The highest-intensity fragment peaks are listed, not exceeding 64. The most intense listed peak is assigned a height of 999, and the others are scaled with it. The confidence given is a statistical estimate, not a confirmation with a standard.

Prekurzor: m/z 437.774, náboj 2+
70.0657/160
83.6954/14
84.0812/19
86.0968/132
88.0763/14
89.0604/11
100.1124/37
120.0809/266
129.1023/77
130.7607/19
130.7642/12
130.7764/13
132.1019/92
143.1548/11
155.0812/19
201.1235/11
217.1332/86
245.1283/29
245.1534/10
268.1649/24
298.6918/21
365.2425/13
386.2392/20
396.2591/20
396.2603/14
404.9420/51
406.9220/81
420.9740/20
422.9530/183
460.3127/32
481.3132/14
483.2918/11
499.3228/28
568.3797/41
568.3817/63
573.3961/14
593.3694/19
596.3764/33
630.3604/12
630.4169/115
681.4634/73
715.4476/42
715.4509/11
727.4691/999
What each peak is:
mz,ion
132.10,y1 +L
460.31,y4 +KSL
573.40,y5 +L
630.42,y6 +G
727.47,y7 +P
245.13,b2 +FP
630.36,b6
217.13,a2
155.08,int(PG)
201.12,int(SL)
268.16,int(PGL)
386.24,int(GLKS)
396.26,int(PGLK)
483.29,int(PGLKS)
596.38,int(PGLKSL)
70.07,immonium P
84.08,immonium K-NH3
86.10,immonium L/I
120.08,immonium F
Call: FPGLKSLL (99%)
Modifications: none | Monoisotopic mass: 873.5324 Da | Matched intensity: 70% | Source protein: Integrin alpha-X (ITGAX, P20702) | Location: 787-794 | Species: Homo sapiens | Neutral mass: 873.533 Da | Order not fixed by the main ion series: K5-S6

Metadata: This sample is of Homo sapiens origin. Peptides analyzed as is, no protease digest. The mass spectrometer used for acquisition was orbitrap.